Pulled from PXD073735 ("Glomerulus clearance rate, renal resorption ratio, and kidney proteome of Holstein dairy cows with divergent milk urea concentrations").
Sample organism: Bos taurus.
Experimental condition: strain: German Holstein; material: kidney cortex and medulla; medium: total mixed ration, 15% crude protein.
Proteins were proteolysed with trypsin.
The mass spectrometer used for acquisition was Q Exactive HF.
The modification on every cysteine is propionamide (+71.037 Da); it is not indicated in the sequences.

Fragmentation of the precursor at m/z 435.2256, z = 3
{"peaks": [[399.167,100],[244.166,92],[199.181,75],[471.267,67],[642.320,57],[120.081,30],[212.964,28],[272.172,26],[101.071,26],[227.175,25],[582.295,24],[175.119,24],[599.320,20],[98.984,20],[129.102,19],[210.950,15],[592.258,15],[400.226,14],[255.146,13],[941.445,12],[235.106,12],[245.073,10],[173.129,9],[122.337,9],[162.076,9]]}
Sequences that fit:
1. FSIEDLQAQPR - secure, 99%
Mods: none
Elemental formula: C57H90N16O19
Theoretical neutral mass: 1302.6568 Da
Source protein: Thymocyte nuclear protein 1 (THYN1, A0AAA9TG00)
Protein positions: 76-86
Organism: Bos taurus
Order taken from the database: F1-S2, I3-D5
Assignments: 471.267 = y4, 120.081 = imm. F, 272.172 = y2, 101.071 = imm. Q, 582.295 = y5-NH3, 175.119 = y1, 599.320 = y5, 592.258 = b5, 400.226 = y3, 255.146 = y2-NH3, 235.106 = b2